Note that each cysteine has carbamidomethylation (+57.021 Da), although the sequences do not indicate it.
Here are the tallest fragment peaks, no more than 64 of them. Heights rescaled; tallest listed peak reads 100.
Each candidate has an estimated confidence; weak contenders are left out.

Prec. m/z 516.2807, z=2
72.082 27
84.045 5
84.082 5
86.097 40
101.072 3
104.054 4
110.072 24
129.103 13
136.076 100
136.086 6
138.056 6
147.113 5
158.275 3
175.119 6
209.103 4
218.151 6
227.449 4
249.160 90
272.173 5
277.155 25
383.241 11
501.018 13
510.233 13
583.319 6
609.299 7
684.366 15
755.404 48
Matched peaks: 136.076 immonium Y; 249.160 a2; 755.404 y7; 86.097 immonium L/I; 72.082 immonium V; 277.155 b2; 110.072 immonium H; 684.366 y6; 129.103 y1-H2O; 383.241 y3; 583.319 y5; 147.113 y1; 84.045 immonium E-H2O; 84.082 immonium K-NH3
Suggested sequence: YLATAEHVK (confident, 99%)
Calculated monoisotopic mass: 1030.5447 Da
Precursor error: +2.0 ppm
Share of listed intensity explained: 84%
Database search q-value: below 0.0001
Precursor neutral mass: 1030.547 Da
Stretches of unproven order: Y1-L2, A5-E6, H7-V8

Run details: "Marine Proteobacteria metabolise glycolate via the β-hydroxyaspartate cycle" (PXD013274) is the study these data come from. Organism: Paracoccus denitrificans PD1222. Experimental condition: strain: PD1222; material: cells; time: mid-exponential phase; extract: SDS lysate, tryptic peptides (SP3). The enzyme used for digestion was trypsin. These spectra were measured on Q Exactive.